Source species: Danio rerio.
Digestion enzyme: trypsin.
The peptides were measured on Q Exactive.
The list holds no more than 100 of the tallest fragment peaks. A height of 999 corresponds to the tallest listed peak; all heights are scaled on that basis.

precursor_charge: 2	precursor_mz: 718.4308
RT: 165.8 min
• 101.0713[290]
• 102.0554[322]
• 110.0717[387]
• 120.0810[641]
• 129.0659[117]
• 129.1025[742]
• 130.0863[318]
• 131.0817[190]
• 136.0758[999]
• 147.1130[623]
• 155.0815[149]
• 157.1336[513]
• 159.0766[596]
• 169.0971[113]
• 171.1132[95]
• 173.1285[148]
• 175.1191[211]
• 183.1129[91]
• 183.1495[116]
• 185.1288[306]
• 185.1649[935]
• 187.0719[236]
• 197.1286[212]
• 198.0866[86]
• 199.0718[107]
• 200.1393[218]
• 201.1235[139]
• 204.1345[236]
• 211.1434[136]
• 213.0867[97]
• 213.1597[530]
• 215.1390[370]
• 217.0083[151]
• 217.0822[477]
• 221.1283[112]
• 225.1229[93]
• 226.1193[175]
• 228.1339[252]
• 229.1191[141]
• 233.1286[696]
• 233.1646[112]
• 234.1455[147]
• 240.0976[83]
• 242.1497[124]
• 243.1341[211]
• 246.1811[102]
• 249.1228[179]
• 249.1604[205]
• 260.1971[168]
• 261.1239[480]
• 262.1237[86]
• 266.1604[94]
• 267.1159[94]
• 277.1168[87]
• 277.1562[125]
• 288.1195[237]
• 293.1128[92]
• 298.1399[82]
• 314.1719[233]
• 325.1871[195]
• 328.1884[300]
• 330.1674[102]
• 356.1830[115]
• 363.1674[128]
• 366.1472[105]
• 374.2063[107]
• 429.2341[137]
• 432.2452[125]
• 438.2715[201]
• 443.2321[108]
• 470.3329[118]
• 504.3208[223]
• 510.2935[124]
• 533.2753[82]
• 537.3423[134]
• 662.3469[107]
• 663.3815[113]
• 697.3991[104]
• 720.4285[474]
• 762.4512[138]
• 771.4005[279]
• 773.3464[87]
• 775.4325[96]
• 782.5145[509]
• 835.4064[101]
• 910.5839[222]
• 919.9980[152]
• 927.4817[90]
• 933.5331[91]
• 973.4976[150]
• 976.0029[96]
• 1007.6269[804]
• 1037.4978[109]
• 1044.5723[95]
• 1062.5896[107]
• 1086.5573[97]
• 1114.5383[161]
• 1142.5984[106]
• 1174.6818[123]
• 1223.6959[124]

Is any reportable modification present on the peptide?
No, none to report.

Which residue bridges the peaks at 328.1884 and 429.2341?
The residue matching the gap of 101.0457 is threonine (T), residue mass 101.0477.

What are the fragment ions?
m/z 147.1130: y1
m/z 246.1811: y2
m/z 782.5145: y7
m/z 910.5839: y9
m/z 1007.6269: y10
m/z 504.3208: y10 2+
m/z 1223.6959: y12
m/z 213.1597: b2
m/z 328.1884: b3
m/z 429.2341: b4
m/z 129.1025: y1-H2O
m/z 130.0863: y1-NH3
m/z 185.1649: a2
m/z 226.1193: int PGA
m/z 325.1871: int PLN
m/z 330.1674: int LDT
m/z 438.2715: int PLNL
m/z 537.3423: int PLNLV

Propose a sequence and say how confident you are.
VLDTPGAPLNLVVK, 99%
Probable co-eluting peptide: SAEIDM[Oxidation]IWEISK/2 at m/z 719.35, with b2 159.0766, y2 234.1455, b3 288.1195, y5 662.3469, y6 775.4325, y8 1037.4978